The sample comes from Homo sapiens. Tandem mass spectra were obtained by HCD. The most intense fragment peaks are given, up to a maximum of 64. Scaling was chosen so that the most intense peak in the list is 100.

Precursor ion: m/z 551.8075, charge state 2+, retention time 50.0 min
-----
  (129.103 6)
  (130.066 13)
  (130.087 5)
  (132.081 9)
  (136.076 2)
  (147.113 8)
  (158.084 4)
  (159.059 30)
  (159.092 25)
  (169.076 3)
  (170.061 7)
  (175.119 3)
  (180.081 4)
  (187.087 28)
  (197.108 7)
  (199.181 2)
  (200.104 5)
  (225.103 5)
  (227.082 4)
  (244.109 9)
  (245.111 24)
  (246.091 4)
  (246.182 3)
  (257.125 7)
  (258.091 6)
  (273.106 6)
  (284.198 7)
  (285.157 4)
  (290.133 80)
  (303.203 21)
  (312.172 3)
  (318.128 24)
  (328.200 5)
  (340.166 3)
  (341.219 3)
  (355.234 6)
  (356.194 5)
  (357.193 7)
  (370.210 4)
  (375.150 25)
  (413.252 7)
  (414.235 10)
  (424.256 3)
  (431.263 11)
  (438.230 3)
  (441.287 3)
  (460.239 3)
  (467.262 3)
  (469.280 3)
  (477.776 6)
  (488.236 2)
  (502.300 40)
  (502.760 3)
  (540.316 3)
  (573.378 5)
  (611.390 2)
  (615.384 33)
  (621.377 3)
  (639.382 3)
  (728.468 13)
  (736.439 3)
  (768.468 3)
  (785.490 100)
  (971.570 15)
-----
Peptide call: MWGLIAQGVK
Conf.: 0.99
Mods: none
Chemical formula: C51H83N13O12S
Monoisotopic mass: 1101.6005 Da
Error: -0.0 ppm
Protein match: N-chimaerin (CHN1, P15882)
Location: 226-235
Measured neutral mass: 1101.600 Da
Annotation: 147.113 y1 | 246.182 y2 | 303.203 y3 | 431.263 y4 | 502.300 y5 | 615.384 y6 | 728.468 y7 | 785.490 y8 | 971.570 y9 | 318.128 b2 | 375.150 b3 | 488.236 b4 | 129.103 y1-18 | 130.087 y1-17 | 413.252 y4-18 | 414.235 y4-17 | 768.468 y8-17 | 477.776 y9-17(2+) | 290.133 a2 | 460.239 a4 | 200.104 internal AQ | 244.109 internal WG | 257.125 internal AQG | 284.198 internal GLI | 285.157 internal QGV | 355.234 internal GLIA | 356.194 internal AQGV | 357.193 internal WGL | 370.210 internal IAQG | 159.092 imm W